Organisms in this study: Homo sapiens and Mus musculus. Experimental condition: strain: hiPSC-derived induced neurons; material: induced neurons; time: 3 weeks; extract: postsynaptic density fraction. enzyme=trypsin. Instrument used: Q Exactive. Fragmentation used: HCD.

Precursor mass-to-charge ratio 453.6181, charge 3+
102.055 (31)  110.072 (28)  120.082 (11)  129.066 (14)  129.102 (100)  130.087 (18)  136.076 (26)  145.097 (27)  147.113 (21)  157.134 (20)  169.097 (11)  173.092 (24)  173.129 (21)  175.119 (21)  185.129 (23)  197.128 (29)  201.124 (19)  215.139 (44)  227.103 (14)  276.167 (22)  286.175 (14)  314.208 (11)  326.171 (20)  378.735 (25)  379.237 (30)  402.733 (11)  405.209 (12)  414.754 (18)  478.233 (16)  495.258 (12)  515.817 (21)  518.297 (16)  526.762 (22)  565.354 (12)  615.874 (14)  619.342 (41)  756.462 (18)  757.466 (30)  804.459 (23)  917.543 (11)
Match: KTVLIK[+57.0215]TIETR [fairly confident, 90%]
PTMs: carbamidomethylation on K6
Chemical formula: C60H111N17O18
Calculated mass: 1357.8293 Da
Precursor error: +2.3 ppm
Matched intensity: 27%
Cleavages seen: 10 of 10
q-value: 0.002
Protein match: Peripherin (PRPH, P41219)
Residues: 436-446
Protein's organism: Homo sapiens
Stretches of unproven order: none
Assigned peaks: 175.12 y1 +R, 276.17 y2 +T, 405.21 y3 +E, 518.30 y4 +I, 619.34 y5 +T, 804.46 y6 +K[+57.0215], 402.73 y6^2, 917.54 y7 +I, 515.82 y8^2 +L, 565.35 y9^2 +V, 615.87 y10^2 +T, 314.21 int(TVL), 102.06 imm E